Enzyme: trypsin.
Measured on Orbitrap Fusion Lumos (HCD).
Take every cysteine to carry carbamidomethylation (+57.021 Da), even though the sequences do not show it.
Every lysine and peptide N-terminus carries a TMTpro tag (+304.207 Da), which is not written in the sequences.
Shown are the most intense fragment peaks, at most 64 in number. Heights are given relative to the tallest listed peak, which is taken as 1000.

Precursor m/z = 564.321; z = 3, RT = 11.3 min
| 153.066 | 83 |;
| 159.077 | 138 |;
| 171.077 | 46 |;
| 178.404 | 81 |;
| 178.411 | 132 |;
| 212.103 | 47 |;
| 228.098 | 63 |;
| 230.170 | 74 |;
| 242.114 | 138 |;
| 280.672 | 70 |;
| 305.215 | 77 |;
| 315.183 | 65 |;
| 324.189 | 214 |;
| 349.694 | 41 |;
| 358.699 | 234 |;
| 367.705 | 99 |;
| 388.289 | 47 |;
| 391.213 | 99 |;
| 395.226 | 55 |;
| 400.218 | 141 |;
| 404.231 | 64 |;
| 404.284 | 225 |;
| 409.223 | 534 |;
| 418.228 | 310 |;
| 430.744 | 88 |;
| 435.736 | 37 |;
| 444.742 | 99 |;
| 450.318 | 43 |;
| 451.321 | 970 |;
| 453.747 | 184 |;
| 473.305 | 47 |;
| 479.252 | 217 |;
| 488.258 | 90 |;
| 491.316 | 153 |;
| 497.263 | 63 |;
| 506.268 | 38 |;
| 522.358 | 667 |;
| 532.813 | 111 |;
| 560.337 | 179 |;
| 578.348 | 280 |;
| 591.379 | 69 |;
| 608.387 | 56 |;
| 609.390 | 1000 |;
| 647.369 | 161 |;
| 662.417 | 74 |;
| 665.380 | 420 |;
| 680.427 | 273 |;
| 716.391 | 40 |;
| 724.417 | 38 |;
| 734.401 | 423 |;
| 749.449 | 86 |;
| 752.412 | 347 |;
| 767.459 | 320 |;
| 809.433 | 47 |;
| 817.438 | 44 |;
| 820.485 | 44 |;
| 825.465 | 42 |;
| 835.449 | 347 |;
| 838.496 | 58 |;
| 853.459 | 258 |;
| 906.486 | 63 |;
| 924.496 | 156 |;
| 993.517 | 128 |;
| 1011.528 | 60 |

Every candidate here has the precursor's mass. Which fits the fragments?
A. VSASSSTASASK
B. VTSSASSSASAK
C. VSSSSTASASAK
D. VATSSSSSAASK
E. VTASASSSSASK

C (VSSSSTASASAK). Compare the matched b and y ions: 6 for A, 8 for B, 14 for C, 7 for D and 3 for E.

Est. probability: 0.99
Interpreted peaks: 609.390 is y3, 451.321 is y1, 522.358 is y2, 734.401 is b5-H2O, 665.380 is b4, 752.412 is b5, 835.449 is b6-H2O, 767.459 is y5, 578.348 is b3, 680.427 is y4, 853.459 is b6, 404.284 is b1, 560.337 is b3-H2O, 647.369 is b4-H2O, 924.496 is b7, 491.316 is b2, 159.077 is int. AS, 993.517 is b8-H2O, 749.449 is y5-H2O, 305.215 is tag ion, 662.417 is y4-H2O, 591.379 is y3-H2O, 906.486 is b7-H2O, 1011.528 is b8, 838.496 is y6, 473.305 is b2-H2O, 820.485 is y6-H2O, 825.465 is a6, 724.417 is a5